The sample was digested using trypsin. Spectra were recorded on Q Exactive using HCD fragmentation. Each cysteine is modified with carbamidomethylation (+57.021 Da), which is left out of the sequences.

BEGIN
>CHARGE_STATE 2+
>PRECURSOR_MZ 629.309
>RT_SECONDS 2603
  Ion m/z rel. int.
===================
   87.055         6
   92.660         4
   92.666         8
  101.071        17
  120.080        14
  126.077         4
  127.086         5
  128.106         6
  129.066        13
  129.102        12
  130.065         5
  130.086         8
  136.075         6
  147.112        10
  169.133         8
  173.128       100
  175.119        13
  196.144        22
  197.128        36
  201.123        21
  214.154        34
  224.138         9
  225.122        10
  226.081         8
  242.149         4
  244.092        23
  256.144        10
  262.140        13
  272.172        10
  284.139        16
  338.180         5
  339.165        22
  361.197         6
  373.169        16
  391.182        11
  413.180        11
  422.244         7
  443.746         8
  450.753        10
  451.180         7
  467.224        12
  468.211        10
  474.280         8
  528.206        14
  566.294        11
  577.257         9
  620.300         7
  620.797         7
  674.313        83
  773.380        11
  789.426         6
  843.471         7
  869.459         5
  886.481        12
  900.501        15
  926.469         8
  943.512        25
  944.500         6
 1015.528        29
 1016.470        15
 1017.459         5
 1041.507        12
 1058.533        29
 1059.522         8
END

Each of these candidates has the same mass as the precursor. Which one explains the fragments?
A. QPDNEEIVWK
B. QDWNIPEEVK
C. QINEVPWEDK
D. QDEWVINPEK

QINEVPWEDK, listed as C. The counts of b and y ions that match are 1 for A, 2 for B, 8 for C and 2 for D.

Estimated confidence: 0.99
Identified fragments:
mz,ion
87.055,immonium N
101.071,a1
129.102,y1-H2O
130.086,y1-NH3
147.112,y1
214.154,a2
224.138,b2-H2O
225.122,b2-NH3
242.149,b2
262.140,y2
338.180,b3-H2O
339.165,b3-NH3
373.169,y3-H2O
391.182,y3
413.180,int. PWE
467.224,b4-H2O
468.211,b4-NH3
528.206,int. PWED
566.294,b5-H2O
577.257,y4
620.300,precursor-H2O 2+
620.797,precursor-NH3 2+
674.313,y5
773.380,y6
1016.470,y8